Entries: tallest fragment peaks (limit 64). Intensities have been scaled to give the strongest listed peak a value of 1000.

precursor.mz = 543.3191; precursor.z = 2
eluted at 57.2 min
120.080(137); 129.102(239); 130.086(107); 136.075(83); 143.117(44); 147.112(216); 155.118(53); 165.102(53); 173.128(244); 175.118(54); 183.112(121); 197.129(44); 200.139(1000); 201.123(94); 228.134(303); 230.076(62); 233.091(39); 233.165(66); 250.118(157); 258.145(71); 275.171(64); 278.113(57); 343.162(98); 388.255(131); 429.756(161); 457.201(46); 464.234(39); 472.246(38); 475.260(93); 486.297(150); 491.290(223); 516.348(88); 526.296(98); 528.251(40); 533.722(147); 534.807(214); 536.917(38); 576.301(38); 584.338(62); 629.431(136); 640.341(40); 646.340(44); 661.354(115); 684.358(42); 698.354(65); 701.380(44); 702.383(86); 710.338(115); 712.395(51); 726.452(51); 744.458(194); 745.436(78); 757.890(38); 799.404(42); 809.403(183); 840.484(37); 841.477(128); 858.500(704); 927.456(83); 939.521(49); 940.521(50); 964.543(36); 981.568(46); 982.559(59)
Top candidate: NLNDLKLQK
Confidence: 99%
Modified residues: none | Mass error: -0.4 ppm | Share of listed intensity explained: 57% | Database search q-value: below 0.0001 | Measured neutral mass: 1084.624 Da | Order taken from the database: none
Matched peaks:
120.080(137) n/a; 129.102(239) y1-H2O; 130.086(107) y1-NH3; 136.075(83) n/a; 143.117(44) n/a; 147.112(216) y1; 155.118(53) n/a; 165.102(53) n/a; 173.128(244) n/a; 175.118(54) n/a; 183.112(121) n/a; 197.129(44) n/a; 200.139(1000) a2; 201.123(94) n/a; 228.134(303) b2; 230.076(62) int. ND; 233.091(39) n/a; 233.165(66) n/a; 250.118(157) n/a; 258.145(71) y2-NH3; 275.171(64) y2; 278.113(57) n/a; 343.162(98) int. LND; 388.255(131) y3; 429.756(161) y7++; 457.201(46) b4; 464.234(39) n/a; 472.246(38) n/a; 475.260(93) n/a; 486.297(150) y8++; 491.290(223) n/a; 516.348(88) y4; 526.296(98) n/a; 528.251(40) n/a; 533.722(147) n/a; 534.807(214) parent-NH3++; 536.917(38) n/a; 576.301(38) n/a; 584.338(62) n/a; 629.431(136) y5; 640.341(40) n/a; 646.340(44) n/a; 661.354(115) n/a; 684.358(42) n/a; 698.354(65) n/a; 701.380(44) n/a; 702.383(86) n/a; 710.338(115) n/a; 712.395(51) n/a; 726.452(51) y6-H2O; 744.458(194) y6; 745.436(78) n/a; 757.890(38) n/a; 799.404(42) n/a; 809.403(183) n/a; 840.484(37) y7-H2O; 841.477(128) y7-NH3; 858.500(704) y7; 927.456(83) n/a; 939.521(49) b8; 940.521(50) b8 iso1; 964.543(36) n/a; 981.568(46) n/a; 982.559(59) n/a

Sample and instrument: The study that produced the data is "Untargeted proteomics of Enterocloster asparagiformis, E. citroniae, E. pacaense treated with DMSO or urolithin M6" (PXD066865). Digestion of the proteins employed trypsin. Instrument for these spectra: Orbitrap Fusion.